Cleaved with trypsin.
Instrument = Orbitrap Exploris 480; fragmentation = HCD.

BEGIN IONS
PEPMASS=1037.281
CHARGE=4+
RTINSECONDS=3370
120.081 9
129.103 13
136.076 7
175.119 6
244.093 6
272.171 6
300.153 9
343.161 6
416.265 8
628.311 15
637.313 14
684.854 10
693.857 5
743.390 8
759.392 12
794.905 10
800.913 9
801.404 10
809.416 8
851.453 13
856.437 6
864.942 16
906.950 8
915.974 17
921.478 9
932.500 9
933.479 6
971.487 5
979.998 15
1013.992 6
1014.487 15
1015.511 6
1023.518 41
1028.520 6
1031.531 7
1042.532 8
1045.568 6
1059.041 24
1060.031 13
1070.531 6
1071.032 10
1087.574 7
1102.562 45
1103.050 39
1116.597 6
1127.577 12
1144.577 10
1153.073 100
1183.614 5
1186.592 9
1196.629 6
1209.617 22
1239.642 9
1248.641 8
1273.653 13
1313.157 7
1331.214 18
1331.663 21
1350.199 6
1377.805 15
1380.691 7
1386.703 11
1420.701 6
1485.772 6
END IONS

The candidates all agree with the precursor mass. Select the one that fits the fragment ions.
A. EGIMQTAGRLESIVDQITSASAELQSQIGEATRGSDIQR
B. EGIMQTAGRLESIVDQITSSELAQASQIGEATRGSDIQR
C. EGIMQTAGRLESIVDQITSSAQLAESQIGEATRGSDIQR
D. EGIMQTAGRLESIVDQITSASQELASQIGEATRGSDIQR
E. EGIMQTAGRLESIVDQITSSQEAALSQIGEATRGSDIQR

D fits best.

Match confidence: 99%
Peak annotations: 175.119: y1 | 416.265: y3 | 932.500: y8 | 759.392: y14^2 | 794.905: y15^2 | 851.453: y16^2 | 915.974: y17^2 | 979.998: y18^2 | 1023.518: y19^2 | 1059.041: y20^2 | 1102.562: y21^2 | 1153.073: y22^2 | 1209.617: y23^2 | 1273.653: y24^2 | 1380.691: y26^2 | 1196.629: y34^3 | 300.153: b3 | 1186.592: b11 | 637.313: b12^2 | 1386.703: b13 | 693.857: b13^2 | 1485.772: b14 | 743.390: b14^2 | 800.913: b15^2 | 864.942: b16^2 | 921.478: b17^2 | 1015.511: b19^2 | 906.950: y17-18^2 | 971.487: y18-17^2 | 1144.577: y22-17^2 | 628.311: b12-18^2 | 684.854: b13-18^2 | 1042.532: b20-17^2 | 244.093: int(DQ) | 343.161: int(VDQ)